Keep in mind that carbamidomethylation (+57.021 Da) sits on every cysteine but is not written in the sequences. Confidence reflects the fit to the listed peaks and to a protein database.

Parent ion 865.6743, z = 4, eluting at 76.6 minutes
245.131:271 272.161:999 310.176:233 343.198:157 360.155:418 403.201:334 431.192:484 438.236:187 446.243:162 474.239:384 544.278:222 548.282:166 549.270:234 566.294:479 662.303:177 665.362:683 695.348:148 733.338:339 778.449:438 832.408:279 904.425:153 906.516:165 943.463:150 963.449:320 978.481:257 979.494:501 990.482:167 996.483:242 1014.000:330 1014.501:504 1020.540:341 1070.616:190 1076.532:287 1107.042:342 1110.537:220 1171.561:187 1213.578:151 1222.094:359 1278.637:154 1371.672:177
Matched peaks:
m/z 310.176: y2
m/z 438.236: y3
m/z 566.294: y4
m/z 665.362: y5
m/z 778.449: y6
m/z 906.516: y7
m/z 1020.540: y8
m/z 548.282: y13+++
m/z 978.481: y16++
m/z 1014.000: y17++
m/z 1107.042: y18++
m/z 1171.561: y19++
m/z 1222.094: y20++
m/z 1278.637: y21++
m/z 1371.672: y23++
m/z 272.161: b3
m/z 403.201: b4
m/z 474.239: b5
m/z 904.425: b9
m/z 549.270: y4-NH3
m/z 1213.578: y20-NH3++
m/z 446.243: a5
m/z 245.131: int LM
m/z 360.155: int PFD
m/z 431.192: int APFD
m/z 544.278: int PFDAL
m/z 1014.501: y17++ 13C
Candidates, best first:
  SALMAPFDALTEWAANQHNEELNQLVQQYK	99%
PTMs: none; Formula: C153H231N41O49S; Calculated mass: 3458.6565 Da; Matched intensity: 74%; Cleavages seen: 18 of 29; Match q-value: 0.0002; Protein: Bifunctional protein PutA (putA, A0A6L9JJ78); Residues: 1141-1170; Neutral mass: 3458.668 Da; Residues whose order the peaks leave open: S1-L3, P6-F7, D8-A9, A15-Q17, H18-L22, Y29-K30

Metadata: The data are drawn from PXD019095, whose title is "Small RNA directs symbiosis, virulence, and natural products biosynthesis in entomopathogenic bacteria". Material from Photorhabdus laumondii was analysed. The proteins had been digested by trypsin. Which instrument? Q Exactive.